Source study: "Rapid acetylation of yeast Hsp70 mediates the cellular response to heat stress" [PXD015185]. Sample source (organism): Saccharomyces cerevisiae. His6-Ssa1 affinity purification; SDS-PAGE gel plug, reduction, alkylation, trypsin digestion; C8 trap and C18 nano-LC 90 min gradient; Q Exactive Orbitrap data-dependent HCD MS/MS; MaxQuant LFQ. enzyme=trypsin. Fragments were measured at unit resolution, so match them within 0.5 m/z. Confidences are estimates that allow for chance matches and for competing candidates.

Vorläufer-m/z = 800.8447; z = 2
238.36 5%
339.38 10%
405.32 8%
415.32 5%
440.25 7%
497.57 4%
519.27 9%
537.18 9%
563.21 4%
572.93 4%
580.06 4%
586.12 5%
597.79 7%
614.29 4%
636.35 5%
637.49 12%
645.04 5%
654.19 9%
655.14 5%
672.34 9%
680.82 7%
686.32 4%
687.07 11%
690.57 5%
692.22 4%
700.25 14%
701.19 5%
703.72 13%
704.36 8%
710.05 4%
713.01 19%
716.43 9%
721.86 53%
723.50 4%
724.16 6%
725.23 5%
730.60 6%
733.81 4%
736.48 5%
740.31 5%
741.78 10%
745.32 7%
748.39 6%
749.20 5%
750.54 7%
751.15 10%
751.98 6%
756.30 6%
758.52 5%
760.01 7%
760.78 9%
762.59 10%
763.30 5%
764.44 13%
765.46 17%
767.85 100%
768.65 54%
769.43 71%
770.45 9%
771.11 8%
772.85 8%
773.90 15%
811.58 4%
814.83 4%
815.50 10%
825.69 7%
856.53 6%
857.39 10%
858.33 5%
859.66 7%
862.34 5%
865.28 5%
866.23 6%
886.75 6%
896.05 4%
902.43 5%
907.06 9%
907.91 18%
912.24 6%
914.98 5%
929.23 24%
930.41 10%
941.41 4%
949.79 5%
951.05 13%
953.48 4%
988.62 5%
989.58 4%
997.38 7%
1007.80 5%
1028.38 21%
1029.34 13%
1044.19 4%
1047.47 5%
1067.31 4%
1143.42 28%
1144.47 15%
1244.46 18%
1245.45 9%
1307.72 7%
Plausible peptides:
* TGPTTDVNDNYEM(+15.99)K | high, 99%
Precursor error: +1.6 ppm
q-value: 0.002
Protein match: GSY2-interacting protein PIG2 (PIG2, P40187)
Species: Saccharomyces cerevisiae
Observed mass: 1599.675 Da
Residues the ladder does not order: T1-G2, P3-T4, N8-D9, Y11-K14
Annotation: 440.25 (b5-H2O) | 586.12 (y4) | 654.19 (b7-H2O) | 672.34 (b7) | 700.25 (y5) | 701.19 (y5 isotope) | 721.86 (y12²⁺) | 929.23 (y7) | 930.41 (y7 isotope) | 997.38 (b10-H2O) | 1028.38 (y8) | 1029.34 (y8 isotope) | 1143.42 (y9) | 1144.47 (y9 isotope) | 1244.46 (y10) | 1245.45 (y10 isotope)